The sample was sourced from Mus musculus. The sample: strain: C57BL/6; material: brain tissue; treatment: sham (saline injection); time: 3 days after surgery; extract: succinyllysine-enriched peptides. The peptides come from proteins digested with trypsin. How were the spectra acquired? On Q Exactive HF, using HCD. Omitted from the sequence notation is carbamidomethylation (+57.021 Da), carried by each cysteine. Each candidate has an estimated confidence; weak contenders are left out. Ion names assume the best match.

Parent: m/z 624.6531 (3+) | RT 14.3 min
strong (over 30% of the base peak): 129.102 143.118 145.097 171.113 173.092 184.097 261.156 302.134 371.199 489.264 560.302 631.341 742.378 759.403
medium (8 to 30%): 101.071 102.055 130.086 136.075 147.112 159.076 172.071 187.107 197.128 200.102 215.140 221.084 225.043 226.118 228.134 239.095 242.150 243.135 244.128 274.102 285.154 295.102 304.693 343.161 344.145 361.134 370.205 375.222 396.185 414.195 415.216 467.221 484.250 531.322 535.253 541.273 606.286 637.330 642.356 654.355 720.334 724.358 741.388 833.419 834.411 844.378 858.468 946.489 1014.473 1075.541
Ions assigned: 147.112 y1 +K, 261.156 y2 +N, 489.264 y3 +K[+100.0160], 560.302 y4 +A, 631.341 y5 +A, 759.403 y6 +Q, 858.468 y7 +V, 171.113 b2 +AV, 242.150 b3 +A, 370.205 b4 +Q, 541.273 b6 +GN, 654.355 b7 +L, 741.388 b8 +S, 129.102 y1-18, 130.086 y1-17, 244.128 y2-17, 742.378 y6-17, 637.330 b7-17, 724.358 b8-17, 143.118 a2, 159.076 int(SA), 172.071 int(GN), 200.102 int(AQ), 228.134 int(NL), 274.102 int(SAD), 285.154 int(GNL), 343.161 int(K[+100.0160]N), 361.134 int(SSAD), 414.195 int(AK[+100.0160]N), 101.071 imm Q
Best candidate: AVAQGNLSSADVQAAK[+100.0160]NK (prob. 0.99)
Modified residues: succinylation on K16
Chemical formula: C77H130N24O30
Calculated monoisotopic mass: 1870.9385 Da
Bond coverage: 13 of 17
Protein: Cytochrome b-c1 complex subunit 2, mitochondrial (Uqcrc2, Q9DB77)
Residues: 360-377
Taxon: Mus musculus
Precursor neutral mass: 1870.937 Da